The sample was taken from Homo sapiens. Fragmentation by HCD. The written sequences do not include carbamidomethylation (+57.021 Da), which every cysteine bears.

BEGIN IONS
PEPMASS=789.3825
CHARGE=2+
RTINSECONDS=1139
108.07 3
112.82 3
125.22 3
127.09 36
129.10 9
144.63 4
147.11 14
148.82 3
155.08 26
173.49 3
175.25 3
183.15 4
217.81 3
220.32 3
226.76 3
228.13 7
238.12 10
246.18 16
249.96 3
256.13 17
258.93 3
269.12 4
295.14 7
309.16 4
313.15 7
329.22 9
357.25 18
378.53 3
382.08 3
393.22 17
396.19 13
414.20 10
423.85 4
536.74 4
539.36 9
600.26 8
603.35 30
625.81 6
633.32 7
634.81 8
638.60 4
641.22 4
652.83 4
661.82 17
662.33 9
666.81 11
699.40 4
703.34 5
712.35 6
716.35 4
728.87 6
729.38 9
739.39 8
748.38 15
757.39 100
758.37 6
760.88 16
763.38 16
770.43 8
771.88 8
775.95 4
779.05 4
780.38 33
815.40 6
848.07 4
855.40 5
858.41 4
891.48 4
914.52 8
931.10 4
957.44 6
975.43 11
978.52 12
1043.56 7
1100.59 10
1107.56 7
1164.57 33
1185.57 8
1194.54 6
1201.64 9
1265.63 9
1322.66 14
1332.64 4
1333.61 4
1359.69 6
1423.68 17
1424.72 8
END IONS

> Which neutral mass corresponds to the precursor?
1576.750 Da, i.e. (m/z − 1.00728) × 2.

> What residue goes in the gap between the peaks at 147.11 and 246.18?
Measured gap 99.07 versus residue mass 99.07: a match to valine (V).

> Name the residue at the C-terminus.
It is lysine (K).

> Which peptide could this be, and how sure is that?
  GPTGTGESKCPLM(ox)VK - 99%

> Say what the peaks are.
147.11 = y1+ | 246.18 = y2+ | 393.22 = y3+ | 603.35 = y5+ | 763.38 = y6+ | 891.48 = y7+ | 978.52 = y8+ | 1107.56 = y9+ | 1164.57 = y10+ | 1265.63 = y11+ | 633.32 = y11++ | 1322.66 = y12+ | 661.82 = y12++ | 1423.68 = y13+ | 712.35 = y13++ | 760.88 = y14++ | 155.08 = b2+ | 256.13 = b3+ | 313.15 = b4+ | 414.20 = b5+ | 600.26 = b7+ | 815.40 = b9+ | 975.43 = b10+ | 536.74 = b11++ | 1185.57 = b12+ | 666.81 = b13++ | 716.35 = b14++ | 129.10 = y1-H2O+ | 329.22 = y3-CH4SO+ | 539.36 = y5-CH4SO+ | 914.52 = y8-CH4SO+ | 1043.56 = y9-CH4SO+ | 652.83 = y12-H2O++ | 1359.69 = y13-CH4SO+ | 703.34 = y13-H2O++ | 728.87 = y14-CH4SO++ | 238.12 = b3-H2O+ | 295.14 = b4-H2O+ | 396.19 = b5-H2O+ | 127.09 = a2+ | 228.13 = a3+ | 757.39 = precursor-CH4SO++ | 780.38 = precursor-H2O++ | 729.38 = y14-CH4SO++ M+1

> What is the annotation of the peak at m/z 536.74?
The peak at m/z 536.74 is b11++: the first 11 residues (GPTGTGESKCP), charge 2+.

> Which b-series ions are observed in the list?
b2, b3, b4, b5, b7, b9, b10, b11, b12, b13 and b14.

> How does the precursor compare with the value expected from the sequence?
The calculated m/z comes out at 789.3867, for an error of -5.4 ppm.